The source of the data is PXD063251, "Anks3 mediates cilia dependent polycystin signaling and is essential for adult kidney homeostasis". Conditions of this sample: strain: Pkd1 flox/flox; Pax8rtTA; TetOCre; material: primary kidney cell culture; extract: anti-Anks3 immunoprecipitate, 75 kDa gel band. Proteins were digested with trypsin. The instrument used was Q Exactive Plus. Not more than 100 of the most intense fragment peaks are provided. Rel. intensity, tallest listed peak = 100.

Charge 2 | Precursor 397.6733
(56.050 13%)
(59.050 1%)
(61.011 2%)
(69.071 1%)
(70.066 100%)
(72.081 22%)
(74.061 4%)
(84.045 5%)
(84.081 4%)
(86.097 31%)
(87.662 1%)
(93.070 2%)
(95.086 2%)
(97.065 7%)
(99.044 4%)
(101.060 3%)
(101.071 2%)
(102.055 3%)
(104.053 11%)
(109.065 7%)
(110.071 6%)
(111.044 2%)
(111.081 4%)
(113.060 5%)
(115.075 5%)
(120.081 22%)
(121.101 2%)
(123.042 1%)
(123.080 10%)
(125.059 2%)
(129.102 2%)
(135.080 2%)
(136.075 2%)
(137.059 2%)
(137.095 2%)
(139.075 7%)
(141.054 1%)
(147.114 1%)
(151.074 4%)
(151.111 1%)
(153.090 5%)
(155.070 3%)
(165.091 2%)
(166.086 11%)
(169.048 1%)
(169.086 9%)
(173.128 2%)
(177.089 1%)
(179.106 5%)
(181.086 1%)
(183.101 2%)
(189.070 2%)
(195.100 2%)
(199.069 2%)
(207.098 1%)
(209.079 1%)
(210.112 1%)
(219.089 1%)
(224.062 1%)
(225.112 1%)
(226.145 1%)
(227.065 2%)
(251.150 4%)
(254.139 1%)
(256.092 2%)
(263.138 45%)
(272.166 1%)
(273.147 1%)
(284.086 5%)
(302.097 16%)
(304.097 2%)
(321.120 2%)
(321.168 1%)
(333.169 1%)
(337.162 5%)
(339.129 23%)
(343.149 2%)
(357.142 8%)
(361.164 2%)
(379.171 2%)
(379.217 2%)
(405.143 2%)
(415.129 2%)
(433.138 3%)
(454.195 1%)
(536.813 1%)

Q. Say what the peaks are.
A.
- 166.086: y1 +F
- 263.138: y2 +P
- 302.097: b3 +EDG
- 433.138: b4 +M
- 227.065: b2-H2O
- 284.086: b3-H2O
- 415.129: b4-H2O
- 102.055: a1
- 405.143: a4
- 189.070: internal-GM
- 304.097: internal-DGM
- 70.066: P immonium
- 72.081: V immonium
- 84.045: E-H2O immonium
- 104.053: M immonium
- 120.081: F immonium

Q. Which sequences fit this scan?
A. EDGMVPF - very likely, 85%

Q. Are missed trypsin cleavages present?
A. The peptide contains none.

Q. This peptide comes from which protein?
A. RNA-binding protein FXR1 (Fxr1, Q61584), residues 329 to 335.